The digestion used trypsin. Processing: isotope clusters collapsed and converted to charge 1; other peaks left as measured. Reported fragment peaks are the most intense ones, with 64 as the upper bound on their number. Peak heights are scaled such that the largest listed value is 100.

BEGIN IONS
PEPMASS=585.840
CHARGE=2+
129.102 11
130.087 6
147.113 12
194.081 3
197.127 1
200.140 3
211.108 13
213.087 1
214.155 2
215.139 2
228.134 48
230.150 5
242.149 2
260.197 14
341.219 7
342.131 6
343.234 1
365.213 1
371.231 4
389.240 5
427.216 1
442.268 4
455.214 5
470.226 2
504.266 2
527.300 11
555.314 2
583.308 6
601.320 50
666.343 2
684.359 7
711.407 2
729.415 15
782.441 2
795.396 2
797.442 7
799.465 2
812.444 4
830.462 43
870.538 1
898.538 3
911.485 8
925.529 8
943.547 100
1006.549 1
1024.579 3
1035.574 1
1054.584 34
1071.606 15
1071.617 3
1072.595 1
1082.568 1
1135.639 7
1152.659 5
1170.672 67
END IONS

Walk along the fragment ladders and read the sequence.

A neutral mass of 1169.665 Da follows from the precursor at m/z 585.840 with charge 2+.

Reading the y ions from the C-terminus, with water plus a proton (19.018) as the start:
y1 147.113: +128.095 = K
y2 260.197: +113.084 = L/I
y3 389.240: +129.043 = E
y4 504.266: +115.026 = D
y5 601.320: +97.054 = P
y6 729.415: +128.095 = K
y7 830.462: +101.047 = T
y8 943.547: +113.085 = L/I
y9 1071.606: +128.059 = Q
Whole peptide (MH+) minus the last y ion: 99.07 = V

b ladder, starting at 1.007 for a proton, read from the N-terminus:
b2 228.134: +227.127 = possibly A + R, or L/I + N, or Q + V
b3 341.219: +113.085 = L/I
b4 442.268: +101.049 = T
b? 782.441: +340.173 = a gap, left open
b? 911.485: +129.044 = E
Subtracting water and the last b ion from MH+: 241.18 = possibly K + L/I

Matched to VQLTKPDELK, 1169.666 Da calc. The mass differences alone cannot distinguish L from I.

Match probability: 99%
Peak identities: 129.102 [y(1)-H2O], 130.087 [y(1)-NH3], 147.113 [y(1)], 197.127 [int LT-H2O], 200.140 [a(2)], 211.108 [b(2)-NH3], 213.087 [int PD], 214.155 [int QL-CO], 215.139 [int LT], 228.134 [b(2)], 230.150 [int TK], 242.149 [int QL], 260.197 [y(2)], 341.219 [b(3)], 342.131 [int PDE], 343.234 [int LTK], 365.213 [y(6)(2+)], 371.231 [y(3)-H2O], 389.240 [y(3)], 442.268 [b(4)], 455.214 [int PDEL], 470.226 [int KPDE], 504.266 [y(4)], 527.300 [y(9)-H2O(2+)], 583.308 [y(5)-H2O], 601.320 [y(5)], 711.407 [y(6)-H2O], 729.415 [y(6)], 782.441 [b(7)], 830.462 [y(7)], 911.485 [b(8)], 925.529 [y(8)-H2O], 943.547 [y(8)], 1006.549 [b(9)-H2O], 1054.584 [y(9)-NH3], 1071.606 [y(9)], 1170.672 [parent]